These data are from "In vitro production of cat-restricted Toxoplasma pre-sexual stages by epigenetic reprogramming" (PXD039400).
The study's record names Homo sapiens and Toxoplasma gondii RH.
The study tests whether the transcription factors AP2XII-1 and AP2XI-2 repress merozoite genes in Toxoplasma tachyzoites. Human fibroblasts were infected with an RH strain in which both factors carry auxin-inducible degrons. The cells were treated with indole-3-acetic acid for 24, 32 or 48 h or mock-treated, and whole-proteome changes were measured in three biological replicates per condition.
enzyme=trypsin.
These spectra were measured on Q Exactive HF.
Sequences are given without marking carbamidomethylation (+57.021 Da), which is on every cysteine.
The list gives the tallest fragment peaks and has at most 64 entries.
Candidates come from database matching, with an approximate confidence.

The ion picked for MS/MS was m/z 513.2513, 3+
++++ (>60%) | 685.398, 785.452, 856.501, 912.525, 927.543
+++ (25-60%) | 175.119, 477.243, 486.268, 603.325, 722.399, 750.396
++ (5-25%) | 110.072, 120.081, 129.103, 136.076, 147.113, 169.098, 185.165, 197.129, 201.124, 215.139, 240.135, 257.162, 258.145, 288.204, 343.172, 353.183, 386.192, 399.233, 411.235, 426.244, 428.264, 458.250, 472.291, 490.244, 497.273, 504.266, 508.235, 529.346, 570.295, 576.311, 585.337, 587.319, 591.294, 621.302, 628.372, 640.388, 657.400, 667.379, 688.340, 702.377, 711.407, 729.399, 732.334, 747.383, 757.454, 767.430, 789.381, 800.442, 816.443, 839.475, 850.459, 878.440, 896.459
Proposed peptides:
#1 QPFVMEAM(ox)AELQK (prob. 0.55)
#2 QPFVM(ox)EAMAELQK (prob. 0.05)
Observed mass: 1536.732 Da
Assignments (first sequence): 120.081 -> F immonium, 129.103 -> y1-H2O, 147.113 -> y1, 257.162 -> y2-H2O, 258.145 -> y2-NH3, 732.334 -> b6, 789.381 -> y7-NH3